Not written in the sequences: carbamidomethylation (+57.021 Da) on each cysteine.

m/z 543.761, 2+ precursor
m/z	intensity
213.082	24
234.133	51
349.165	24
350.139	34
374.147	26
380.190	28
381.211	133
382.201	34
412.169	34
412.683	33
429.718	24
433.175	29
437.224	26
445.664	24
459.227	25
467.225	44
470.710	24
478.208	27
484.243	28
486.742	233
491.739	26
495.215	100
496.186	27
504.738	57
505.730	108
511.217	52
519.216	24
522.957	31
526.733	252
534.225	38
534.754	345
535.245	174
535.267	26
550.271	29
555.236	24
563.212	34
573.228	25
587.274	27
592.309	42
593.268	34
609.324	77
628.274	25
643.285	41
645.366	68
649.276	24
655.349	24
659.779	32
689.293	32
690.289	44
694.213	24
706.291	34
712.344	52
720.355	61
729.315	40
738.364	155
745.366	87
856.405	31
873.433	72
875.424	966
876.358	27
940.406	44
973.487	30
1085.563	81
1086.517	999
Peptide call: NPHEIDFSK, probability 99%
Protein match: General amino acid permease AGP2 (AGP2, P38090)
Protein positions: 565-573
Neutral mass: 1085.507 Da
Interpreted peaks: 349.165 [b3], 380.190 [internal-HEI], 381.211 [y3], 470.710 [b8(2+)], 478.208 [b4], 486.742 [y8(2+)], 495.215 [internal-HEID], 534.754 [p-18(2+)], 535.245 [p-17(2+)], 609.324 [y5], 689.293 [b6-17], 720.355 [y6-18], 738.364 [y6], 875.424 [y7], 940.406 [b8], 1086.517 [p]

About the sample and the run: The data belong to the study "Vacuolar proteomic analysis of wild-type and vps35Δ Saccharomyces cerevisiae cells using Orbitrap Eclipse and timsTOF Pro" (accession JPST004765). Material from Saccharomyces cerevisiae was analysed. The sample: strain: BY4741; material: isolated vacuoles; genotype: wild type; time: stationary phase. The digestion used trypsin.